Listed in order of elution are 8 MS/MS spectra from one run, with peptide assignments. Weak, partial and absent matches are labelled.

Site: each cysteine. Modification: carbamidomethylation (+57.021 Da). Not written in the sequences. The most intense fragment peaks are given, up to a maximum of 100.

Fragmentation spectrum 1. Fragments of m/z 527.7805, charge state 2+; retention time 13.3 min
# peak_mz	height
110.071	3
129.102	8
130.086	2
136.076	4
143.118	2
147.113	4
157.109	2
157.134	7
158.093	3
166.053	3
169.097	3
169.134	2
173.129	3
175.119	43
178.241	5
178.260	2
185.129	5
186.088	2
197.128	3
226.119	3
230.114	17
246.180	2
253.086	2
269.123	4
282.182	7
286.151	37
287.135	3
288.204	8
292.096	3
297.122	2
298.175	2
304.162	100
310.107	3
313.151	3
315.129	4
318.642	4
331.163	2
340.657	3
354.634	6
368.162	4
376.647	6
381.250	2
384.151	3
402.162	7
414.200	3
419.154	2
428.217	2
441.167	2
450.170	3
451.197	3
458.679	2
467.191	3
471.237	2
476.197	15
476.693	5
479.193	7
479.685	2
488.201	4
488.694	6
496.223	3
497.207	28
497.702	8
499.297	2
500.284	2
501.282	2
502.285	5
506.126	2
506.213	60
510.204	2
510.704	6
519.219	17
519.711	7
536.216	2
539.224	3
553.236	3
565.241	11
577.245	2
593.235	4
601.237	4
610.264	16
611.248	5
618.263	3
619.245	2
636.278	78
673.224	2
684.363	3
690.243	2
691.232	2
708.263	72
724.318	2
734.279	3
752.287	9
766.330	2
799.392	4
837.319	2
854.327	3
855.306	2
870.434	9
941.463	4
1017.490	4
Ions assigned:
imm. H 110.071
y1-H2O+ 129.102
y1-NH3+ 130.086
y1+ 147.113
a2+ 157.134
b2+ 185.129
y9++ 471.237
y6+ 684.363
y7+ 799.392
y8+ 870.434
y9+ 941.463
What it could be:
- LAADTGHEIK (prob. 90%)
Backbone bonds with an ion: 5 of 9
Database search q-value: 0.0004
Measured neutral mass: 1053.546 Da

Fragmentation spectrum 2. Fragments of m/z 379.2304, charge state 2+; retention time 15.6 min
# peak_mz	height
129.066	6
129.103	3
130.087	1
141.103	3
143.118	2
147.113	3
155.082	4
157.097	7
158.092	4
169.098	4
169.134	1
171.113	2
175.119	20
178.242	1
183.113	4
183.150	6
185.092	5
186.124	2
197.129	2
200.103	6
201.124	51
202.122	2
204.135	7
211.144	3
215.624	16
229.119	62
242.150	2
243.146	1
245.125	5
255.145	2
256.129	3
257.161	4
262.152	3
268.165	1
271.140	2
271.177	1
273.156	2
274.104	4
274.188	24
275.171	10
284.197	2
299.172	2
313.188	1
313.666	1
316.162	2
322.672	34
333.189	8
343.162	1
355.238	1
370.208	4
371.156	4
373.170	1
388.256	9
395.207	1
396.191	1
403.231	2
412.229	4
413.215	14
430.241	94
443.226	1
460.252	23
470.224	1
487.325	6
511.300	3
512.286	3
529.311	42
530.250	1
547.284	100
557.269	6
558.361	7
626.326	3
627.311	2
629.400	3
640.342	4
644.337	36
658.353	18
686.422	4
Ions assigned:
b2+ 129.066
y1-H2O+ 129.103
y1-NH3+ 130.087
y1+ 147.113
y2-H2O+ 186.124
b3+ 200.103
y2+ 204.135
a4+ 243.146
y3-H2O+ 257.161
b4+ 271.140
y3+ 275.171
b5+ 370.208
y4+ 388.256
y5+ 487.325
y6+ 558.361
y7+ 629.400
y8+ 686.422
What it could be:
- AGAAVLAGK (prob. 90%)
Backbone bonds with an ion: 8 of 8
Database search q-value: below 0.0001
Measured neutral mass: 756.446 Da
Probably co-isolated: VEVPASR (2+, m/z 379.21): y1+ 175.119, b2+ 229.119, y2+ 262.152, y3+ 333.189, y4+ 430.241, y5+ 529.311, y6+ 658.353

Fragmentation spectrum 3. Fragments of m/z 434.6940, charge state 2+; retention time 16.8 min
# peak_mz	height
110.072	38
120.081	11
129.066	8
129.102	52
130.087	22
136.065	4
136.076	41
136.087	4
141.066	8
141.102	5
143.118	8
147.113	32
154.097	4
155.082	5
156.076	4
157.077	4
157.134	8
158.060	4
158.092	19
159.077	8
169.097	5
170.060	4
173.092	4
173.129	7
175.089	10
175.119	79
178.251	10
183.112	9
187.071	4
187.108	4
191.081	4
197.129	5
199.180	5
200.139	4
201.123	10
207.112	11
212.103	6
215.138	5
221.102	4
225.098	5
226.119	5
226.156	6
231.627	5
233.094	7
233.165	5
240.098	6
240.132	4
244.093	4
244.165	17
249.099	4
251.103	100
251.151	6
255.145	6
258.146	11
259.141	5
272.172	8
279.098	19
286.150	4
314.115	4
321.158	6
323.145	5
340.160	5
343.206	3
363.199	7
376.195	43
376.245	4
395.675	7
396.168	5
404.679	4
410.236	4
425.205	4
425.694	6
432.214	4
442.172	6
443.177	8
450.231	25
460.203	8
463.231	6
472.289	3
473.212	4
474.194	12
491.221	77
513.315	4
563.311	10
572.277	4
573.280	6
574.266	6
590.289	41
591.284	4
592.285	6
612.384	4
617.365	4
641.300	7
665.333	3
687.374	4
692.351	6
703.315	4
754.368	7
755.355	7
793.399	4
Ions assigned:
imm. Y 136.076
y1-NH3+ 158.092
y1+ 175.119
a2+ 251.103
b2+ 279.098
y4+ 376.195
y5-H2O+ 473.212
y5-NH3+ 474.194
y5+ 491.221
y6-H2O+ 572.277
y6+ 590.289
What it could be:
- DYVDGSGR (prob. 95%)
Backbone bonds with an ion: 4 of 7
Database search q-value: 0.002
Measured neutral mass: 867.373 Da

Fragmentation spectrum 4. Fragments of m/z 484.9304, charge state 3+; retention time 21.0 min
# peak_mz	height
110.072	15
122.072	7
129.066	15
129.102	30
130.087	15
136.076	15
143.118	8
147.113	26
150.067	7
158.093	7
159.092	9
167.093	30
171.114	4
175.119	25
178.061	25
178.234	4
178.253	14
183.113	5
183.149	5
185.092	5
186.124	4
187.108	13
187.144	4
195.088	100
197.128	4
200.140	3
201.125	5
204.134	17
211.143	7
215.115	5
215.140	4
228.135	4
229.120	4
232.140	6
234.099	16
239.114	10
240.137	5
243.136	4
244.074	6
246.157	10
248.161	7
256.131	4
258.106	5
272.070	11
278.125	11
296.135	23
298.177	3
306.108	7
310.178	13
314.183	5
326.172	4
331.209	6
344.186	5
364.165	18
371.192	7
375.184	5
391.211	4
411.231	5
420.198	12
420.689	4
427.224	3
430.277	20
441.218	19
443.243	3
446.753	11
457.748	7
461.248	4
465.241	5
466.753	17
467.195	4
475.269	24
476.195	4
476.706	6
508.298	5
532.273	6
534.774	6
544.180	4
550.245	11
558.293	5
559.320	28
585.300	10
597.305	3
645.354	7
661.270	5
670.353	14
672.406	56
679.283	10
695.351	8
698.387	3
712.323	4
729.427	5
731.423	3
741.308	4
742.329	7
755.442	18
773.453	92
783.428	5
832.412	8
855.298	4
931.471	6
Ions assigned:
imm. H 110.072
y1-H2O+ 129.102
y1-NH3+ 130.087
imm. Y 136.076
a2+ 143.118
y1+ 147.113
b2+ 171.114
y2+ 248.161
y8++ 534.774
y4+ 558.293
y9++ 585.300
y11++ 670.353
y5+ 695.351
y6+ 832.412
y7+ 931.471
What it could be:
- LGITHVHHFYTK (prob. 90%)
Backbone bonds with an ion: 10 of 11
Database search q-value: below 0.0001
Source protein: DNA methylase N-4/N-6 (Moth_0639, Q2RKS2)
Measured neutral mass: 1451.769 Da

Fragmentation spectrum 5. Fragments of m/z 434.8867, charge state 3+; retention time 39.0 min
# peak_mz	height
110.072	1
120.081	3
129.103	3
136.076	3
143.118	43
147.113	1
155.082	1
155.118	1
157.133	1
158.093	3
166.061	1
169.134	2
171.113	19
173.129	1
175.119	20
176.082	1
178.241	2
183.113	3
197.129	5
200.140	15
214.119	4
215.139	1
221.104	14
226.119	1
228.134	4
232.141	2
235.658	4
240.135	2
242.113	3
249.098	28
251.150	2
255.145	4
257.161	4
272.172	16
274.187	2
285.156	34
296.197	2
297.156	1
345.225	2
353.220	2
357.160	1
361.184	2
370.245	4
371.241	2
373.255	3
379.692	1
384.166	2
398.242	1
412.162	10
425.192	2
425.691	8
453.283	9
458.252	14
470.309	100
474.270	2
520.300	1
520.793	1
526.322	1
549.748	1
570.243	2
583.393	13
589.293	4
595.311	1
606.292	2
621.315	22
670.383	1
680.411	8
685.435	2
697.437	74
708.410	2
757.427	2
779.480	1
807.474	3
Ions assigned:
imm. H 110.072
imm. F 120.081
y1-NH3+ 158.093
y1+ 175.119
y2+ 232.141
b2+ 251.150
y3+ 345.225
y4+ 474.270
y5+ 589.293
What it could be:
- LHFNTTDELGR (prob. 90%)
Backbone bonds with an ion: 6 of 10
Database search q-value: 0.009
Measured neutral mass: 1301.638 Da

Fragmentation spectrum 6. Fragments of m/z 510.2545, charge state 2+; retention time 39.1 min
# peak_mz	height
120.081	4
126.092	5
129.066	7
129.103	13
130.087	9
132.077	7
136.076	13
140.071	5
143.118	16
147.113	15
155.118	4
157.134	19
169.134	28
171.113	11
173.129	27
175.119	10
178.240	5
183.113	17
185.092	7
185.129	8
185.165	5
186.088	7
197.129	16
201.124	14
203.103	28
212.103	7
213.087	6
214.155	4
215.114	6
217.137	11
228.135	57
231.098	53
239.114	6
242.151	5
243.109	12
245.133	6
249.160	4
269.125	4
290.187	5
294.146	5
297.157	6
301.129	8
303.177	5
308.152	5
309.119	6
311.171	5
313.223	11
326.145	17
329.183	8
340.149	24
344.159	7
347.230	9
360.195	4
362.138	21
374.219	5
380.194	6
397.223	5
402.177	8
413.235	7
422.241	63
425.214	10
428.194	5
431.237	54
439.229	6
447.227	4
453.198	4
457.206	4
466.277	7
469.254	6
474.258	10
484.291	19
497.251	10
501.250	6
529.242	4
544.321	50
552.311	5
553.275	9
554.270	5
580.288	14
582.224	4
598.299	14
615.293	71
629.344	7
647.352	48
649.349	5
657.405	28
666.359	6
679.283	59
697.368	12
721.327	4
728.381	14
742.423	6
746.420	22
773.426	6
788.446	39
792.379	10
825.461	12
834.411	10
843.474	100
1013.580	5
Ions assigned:
b2+ 129.066
y1+ 175.119
b3+ 228.135
y5-CH4SO++ 308.152
y5++ 340.149
y3+ 453.198
p-H2O++ 501.250
y5-CH4SO+ 615.293
y6-CH4SO+ 728.381
y6+ 792.379
What it could be:
- GAVLPEM(+15.99)MR (prob. 45%)
- GAVLPEMM(+15.99)R (prob. 40%)
Localization is not certain.
Measured neutral mass: 1018.494 Da
Probably co-isolated: GGQTVAGIPVYHTVK (3+, m/z 509.62): y1+ 147.113, b3+ 243.109, b4+ 344.159, y3+ 347.230, y4+ 484.291, y5+ 647.352, y6+ 746.420, y7+ 843.474, y9+ 1013.580

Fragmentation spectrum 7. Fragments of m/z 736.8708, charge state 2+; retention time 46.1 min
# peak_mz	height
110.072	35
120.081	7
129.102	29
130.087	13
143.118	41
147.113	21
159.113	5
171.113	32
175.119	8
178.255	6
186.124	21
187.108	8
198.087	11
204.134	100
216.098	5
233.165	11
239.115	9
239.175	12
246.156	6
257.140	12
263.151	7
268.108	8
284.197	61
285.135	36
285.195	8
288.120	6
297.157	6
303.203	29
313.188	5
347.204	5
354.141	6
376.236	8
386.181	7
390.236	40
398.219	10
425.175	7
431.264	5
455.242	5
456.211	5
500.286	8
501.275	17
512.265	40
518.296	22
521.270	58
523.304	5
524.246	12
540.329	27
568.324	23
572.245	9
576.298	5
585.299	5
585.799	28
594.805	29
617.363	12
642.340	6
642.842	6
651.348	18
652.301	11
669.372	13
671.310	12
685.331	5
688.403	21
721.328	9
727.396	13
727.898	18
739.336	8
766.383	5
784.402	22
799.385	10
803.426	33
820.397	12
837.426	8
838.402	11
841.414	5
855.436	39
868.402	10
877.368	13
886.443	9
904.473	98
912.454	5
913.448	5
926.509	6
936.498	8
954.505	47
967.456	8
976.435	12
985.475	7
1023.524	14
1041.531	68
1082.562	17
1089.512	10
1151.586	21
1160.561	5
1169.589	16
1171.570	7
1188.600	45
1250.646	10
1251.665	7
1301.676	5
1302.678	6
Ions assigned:
y1+ 175.119
y2+ 246.156
a3+ 285.195
b3+ 313.188
y8+ 877.368
y9+ 976.435
y10+ 1089.512
y11+ 1160.561
What it could be:
- QALALVEEGSNDAR (prob. 60%)
- none of these (prob. 40%)
Measured neutral mass: 1471.727 Da
Probably co-isolated: GIIFHTDAVQSVGK (2+, m/z 736.40): y1+ 147.113, b2+ 171.113, y2+ 204.134, b3+ 284.197, y3+ 303.203, y4+ 390.236, b4+ 431.264, y5+ 518.296, b5+ 568.324, y6+ 617.363, b6+ 669.372, y7+ 688.403, b7+ 784.402, y8+ 803.426, b8+ 855.436, y9+ 904.473, b9+ 954.505, y10+ 1041.531, b10+ 1082.562, y11+ 1188.600

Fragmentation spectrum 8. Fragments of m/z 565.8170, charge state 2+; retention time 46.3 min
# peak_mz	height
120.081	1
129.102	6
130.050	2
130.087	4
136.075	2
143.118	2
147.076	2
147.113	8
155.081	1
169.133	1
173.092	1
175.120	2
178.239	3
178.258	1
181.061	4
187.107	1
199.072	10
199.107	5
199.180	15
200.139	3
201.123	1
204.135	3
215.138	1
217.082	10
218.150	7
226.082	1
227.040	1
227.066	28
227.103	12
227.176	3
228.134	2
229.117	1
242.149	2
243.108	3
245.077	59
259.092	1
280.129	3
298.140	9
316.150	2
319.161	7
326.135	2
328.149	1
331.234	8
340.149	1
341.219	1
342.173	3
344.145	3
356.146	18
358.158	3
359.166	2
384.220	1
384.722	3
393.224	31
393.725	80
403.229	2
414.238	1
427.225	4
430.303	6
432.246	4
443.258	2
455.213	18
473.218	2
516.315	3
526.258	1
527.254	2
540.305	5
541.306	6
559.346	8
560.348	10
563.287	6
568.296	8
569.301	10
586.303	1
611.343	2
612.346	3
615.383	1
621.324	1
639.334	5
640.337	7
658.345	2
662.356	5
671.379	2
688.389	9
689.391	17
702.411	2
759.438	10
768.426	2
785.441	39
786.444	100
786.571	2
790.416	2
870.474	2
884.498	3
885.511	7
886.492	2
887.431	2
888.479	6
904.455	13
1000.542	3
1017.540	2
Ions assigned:
y1-H2O+ 129.102
y1-NH3+ 130.087
y1+ 147.113
y2-NH3+ 187.107
a2+ 199.180
y2+ 204.135
b2+ 227.176
y3+ 319.161
b3+ 341.219
y4-H2O+ 414.238
y4+ 432.246
y5+ 563.287
y6+ 662.356
y7+ 790.416
y8-NH3+ 887.431
y8+ 904.455
y9+ 1017.540
What it could be:
- LINQVMLDGK (prob. 90%)
Backbone bonds with an ion: 9 of 9
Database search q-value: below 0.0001
Measured neutral mass: 1129.619 Da
Probably co-isolated: EDVPEEVLAK (2+, m/z 564.79): y2+ 218.150, b2+ 245.077, y3+ 331.234, b3+ 344.145, y4+ 430.303, y5+ 559.346, y6+ 688.389, y7+ 785.441

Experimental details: Derived from Moorella thermoacetica ATCC 39073. enzyme=trypsin. Spectra were acquired by HCD fragmentation; the instrument was Orbitrap Fusion Lumos.